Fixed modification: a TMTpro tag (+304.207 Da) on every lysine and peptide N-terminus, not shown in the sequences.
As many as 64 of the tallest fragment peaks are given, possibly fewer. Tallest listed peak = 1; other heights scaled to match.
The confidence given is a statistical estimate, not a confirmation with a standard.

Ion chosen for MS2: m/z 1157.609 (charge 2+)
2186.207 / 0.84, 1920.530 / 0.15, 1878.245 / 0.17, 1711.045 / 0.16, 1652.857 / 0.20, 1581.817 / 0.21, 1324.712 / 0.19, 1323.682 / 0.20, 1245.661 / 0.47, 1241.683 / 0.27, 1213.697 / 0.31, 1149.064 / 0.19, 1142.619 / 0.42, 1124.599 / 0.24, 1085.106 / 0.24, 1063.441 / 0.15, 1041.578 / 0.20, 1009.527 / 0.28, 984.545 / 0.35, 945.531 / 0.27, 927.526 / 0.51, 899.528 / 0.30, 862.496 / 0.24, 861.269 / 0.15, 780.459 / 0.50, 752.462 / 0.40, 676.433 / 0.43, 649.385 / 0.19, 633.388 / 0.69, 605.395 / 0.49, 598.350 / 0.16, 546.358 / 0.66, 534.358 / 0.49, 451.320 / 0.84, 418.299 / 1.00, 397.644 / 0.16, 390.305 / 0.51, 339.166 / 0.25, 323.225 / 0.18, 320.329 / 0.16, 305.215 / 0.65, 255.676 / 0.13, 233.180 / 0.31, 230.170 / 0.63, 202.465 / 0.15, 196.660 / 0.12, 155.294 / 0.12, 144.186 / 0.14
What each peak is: 451.32 -> y(1) +K, 598.35 -> y(2) +M(+15.99), 418.30 -> b(1) +L, 546.36 -> b(2) +Q, 633.39 -> b(3) +S, 780.46 -> b(4) +F, 927.53 -> b(5) +F, 984.55 -> b(6) +G, 1041.58 -> b(7) +G, 1142.62 -> b(8) +T, 1241.68 -> b(9) +V, 534.36 -> y(2)-CH4SO, 676.43 -> y(4)-CH4SO, 862.50 -> y(6)-CH4SO, 1009.53 -> y(7)-CH4SO, 1323.68 -> y(11)-CH4SO, 1124.60 -> b(8)-H2O, 1581.82 -> b(13)-CH4SO, 1652.86 -> b(14)-CH4SO, 390.31 -> a(1), 605.40 -> a(3), 752.46 -> a(4), 899.53 -> a(5), 1213.70 -> a(9), 305.22 -> intact tag
Possible peptides:
1) LQSFFGGTVM(+15.99)GEAAM(+15.99)K (confidence 99%)
Mods: oxidation on M10 and oxidation on M15 | Bonds covered: 11 of 15 | Source protein: Integrin alpha-3 (Itga3, Q62470) | Position in protein: 773-788 | Species: Mus musculus

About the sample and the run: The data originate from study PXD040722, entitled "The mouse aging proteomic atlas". The sample was sourced from Mus musculus. Conditions of this sample: strain: C57BL/6J; genotype: wild type; mixed in run: ages 6, 15, 24 and 30 months. The peptides come from proteins digested with trypsin. Acquisition instrument: Orbitrap Fusion Lumos.